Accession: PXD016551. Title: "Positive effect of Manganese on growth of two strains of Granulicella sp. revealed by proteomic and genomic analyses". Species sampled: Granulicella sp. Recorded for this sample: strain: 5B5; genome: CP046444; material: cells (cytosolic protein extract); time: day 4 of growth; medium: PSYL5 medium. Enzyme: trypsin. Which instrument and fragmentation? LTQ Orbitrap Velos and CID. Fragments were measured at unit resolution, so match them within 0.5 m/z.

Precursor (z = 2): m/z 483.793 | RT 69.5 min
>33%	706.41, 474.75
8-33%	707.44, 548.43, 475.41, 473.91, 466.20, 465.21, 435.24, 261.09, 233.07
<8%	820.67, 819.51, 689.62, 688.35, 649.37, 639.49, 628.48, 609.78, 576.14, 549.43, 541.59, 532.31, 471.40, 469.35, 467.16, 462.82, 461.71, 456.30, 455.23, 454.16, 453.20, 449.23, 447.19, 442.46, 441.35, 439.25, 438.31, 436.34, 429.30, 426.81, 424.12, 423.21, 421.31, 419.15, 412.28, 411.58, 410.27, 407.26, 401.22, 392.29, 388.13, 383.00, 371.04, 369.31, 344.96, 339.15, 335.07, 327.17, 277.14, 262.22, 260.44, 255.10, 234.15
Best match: FLGTIFLR [98%]
Theoretical neutral mass: 965.5698 Da
Explained intensity: 60%
Backbone bonds with an ion: 5 of 7
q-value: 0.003
Neutral mass: 965.571 Da
Order not shown by the fragments: F6-R8
Peak identities: 233.07 is a2, 261.09 is b2, 401.22 is b4-H2O, 419.15 is b4, 435.24 is y3, 436.34 is y3 M+1, 474.75 is precursor-H2O^2+, 532.31 is b5, 548.43 is y4, 549.43 is y4 M+1, 649.37 is y5, 688.35 is y6-H2O, 706.41 is y6, 707.44 is y6 M+1, 819.51 is y7